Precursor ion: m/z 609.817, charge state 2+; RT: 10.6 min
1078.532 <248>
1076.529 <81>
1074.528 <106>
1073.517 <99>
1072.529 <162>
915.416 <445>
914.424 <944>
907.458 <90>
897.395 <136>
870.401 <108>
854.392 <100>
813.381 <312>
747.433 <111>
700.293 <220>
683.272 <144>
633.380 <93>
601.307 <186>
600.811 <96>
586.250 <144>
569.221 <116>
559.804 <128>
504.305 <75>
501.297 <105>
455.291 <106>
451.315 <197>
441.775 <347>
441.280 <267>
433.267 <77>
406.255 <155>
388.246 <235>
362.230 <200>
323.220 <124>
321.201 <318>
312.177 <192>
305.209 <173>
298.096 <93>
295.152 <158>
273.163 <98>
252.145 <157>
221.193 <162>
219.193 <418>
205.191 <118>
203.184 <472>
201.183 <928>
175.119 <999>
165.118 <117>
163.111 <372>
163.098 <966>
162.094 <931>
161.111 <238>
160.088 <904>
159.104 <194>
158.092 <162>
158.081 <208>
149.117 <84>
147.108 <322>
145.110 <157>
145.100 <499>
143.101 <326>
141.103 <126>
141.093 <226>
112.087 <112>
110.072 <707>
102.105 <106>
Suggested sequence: (+304.21)-TLNNC(+57.02)HR
Conf.: 0.99
Other contenders: nothing close
Modified residues: an iTRAQ 8-plex tag on the N-terminus and carbamidomethylation on C5
Molecular formula: C42[13C]7H83N18[15N]O15S
Calculated monoisotopic mass: 1217.6242 Da
Backbone bonds with an ion: 6 of 6
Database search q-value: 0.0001
Assigned peaks: 175.119 = y1, 312.177 = y2, 586.250 = y4, 700.293 = y5, 813.381 = y6, 406.255 = b1, 633.380 = b3, 747.433 = b4, 907.458 = b5, 158.092 = y1-17, 295.152 = y2-17, 569.221 = y4-17, 683.272 = y5-17, 600.811 = prec-18(2+), 601.307 = prec-17(2+), 110.072 = Imm-H, 112.087 = Imm-R-17

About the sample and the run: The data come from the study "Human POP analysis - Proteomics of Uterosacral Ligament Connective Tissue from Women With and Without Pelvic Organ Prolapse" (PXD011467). The sample was prepared from Homo sapiens. Conditions of this sample: material: uterosacral ligament connective tissue. The protein sample was treated with trypsin for digestion. Spectra were acquired on Q Exactive.